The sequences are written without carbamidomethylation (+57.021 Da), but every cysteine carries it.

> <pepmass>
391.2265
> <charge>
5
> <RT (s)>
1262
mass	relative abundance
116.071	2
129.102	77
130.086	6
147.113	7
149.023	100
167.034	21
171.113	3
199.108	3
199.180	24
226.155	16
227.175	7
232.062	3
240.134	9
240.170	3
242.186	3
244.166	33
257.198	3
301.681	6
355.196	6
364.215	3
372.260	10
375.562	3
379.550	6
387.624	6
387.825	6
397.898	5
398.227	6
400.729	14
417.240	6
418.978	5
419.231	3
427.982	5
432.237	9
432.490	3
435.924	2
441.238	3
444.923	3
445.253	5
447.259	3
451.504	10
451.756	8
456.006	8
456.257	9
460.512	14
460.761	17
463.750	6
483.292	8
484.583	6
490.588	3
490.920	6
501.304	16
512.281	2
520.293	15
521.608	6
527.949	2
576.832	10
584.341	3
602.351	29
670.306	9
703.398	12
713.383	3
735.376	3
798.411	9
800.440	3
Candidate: LLKKPEKGEEPTTEKPK
Estimated confidence: secure
Other contenders: none
Mods: none
Chemical formula: C87H150N22O28
Mass error: -1.5 ppm
Intensity explained: 50%
Bond coverage: 9 of 16
From protein: Regulator of nonsense transcripts 3A (UPF3A, Q9H1J1)
Residues: 283-299
Protein's organism: Homo sapiens
Measured neutral mass: 1951.096 Da
Stretches of unproven order: P5-E10
Explained peaks: y1 at 147.11; y2 at 244.17; y3 at 372.26; y4 at 501.30; y5 at 602.35; y5²⁺ at 301.68; y6 at 703.40; y7²⁺ at 400.73; y13²⁺ at 735.38; y13³⁺ at 490.59; b2 at 227.18; b4²⁺ at 242.19; b10²⁺ at 576.83; b11³⁺ at 417.24; y1-H2O at 129.10; y1-NH3 at 130.09; y2-H2O at 226.16; y4-H2O at 483.29; y5-H2O at 584.34; a2 at 199.18; precursor-H2O⁵⁺ at 387.62; precursor-NH3⁵⁺ at 387.83; internal KPE at 355.20; internal PEKGEE at 670.31; y13³⁺ 13C at 490.92

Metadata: organism=Homo sapiens. The sample was digested using trypsin. Fragmentation was done with HCD.